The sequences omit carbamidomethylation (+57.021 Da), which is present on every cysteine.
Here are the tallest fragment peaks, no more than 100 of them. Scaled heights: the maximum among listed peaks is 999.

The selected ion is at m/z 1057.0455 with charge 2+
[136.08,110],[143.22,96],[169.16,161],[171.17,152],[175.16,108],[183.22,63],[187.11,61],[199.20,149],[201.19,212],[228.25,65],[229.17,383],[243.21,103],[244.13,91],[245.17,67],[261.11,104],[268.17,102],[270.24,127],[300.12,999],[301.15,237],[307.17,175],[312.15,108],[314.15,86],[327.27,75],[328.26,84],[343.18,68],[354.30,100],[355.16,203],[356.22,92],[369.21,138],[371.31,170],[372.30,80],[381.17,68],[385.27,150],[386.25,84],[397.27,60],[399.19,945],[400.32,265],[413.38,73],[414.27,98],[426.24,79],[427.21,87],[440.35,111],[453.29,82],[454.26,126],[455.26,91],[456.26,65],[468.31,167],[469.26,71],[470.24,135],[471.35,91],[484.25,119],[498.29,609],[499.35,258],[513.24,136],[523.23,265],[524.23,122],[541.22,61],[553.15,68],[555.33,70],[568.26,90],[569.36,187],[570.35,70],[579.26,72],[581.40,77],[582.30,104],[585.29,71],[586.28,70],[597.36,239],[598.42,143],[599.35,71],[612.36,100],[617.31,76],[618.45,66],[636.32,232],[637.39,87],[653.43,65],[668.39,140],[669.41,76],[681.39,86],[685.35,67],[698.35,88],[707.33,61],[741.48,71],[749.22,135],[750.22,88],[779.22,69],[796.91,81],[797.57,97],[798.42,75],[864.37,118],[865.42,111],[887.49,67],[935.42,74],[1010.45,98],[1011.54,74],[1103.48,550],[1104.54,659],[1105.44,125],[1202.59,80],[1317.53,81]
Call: DIAVVVAENVPAADILSECK - 0.99
PTMs: only the fixed ones
Precursor error: -0.4 ppm
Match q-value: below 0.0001
Matched peaks:
201.19,a2
229.17,b2
300.12,b3
307.17,y2
371.31,a4
381.17,b4-H2O
399.19,b4
400.32,b4 M+1
470.24,a5
498.29,b5
499.35,b5 M+1
523.23,y4
524.23,y4 M+1
569.36,a6
579.26,b6-H2O
597.36,b6
636.32,y5
637.39,y5 M+1
668.39,b7
669.41,b7 M+1
797.57,b8
864.37,y7
935.42,y8
1010.45,b10
1011.54,b10 M+1
1103.48,y10
1202.59,y11

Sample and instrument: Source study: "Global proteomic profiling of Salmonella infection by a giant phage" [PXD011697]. Species sampled: Salmonella phage SPN3US. Recorded for this sample: material: cells; medium: M9CA medium with glucose. Protein digestion was performed with trypsin. The experiment used Orbitrap Fusion Lumos as its mass spectrometer. MS2 resolution: low (0.5 m/z tolerance).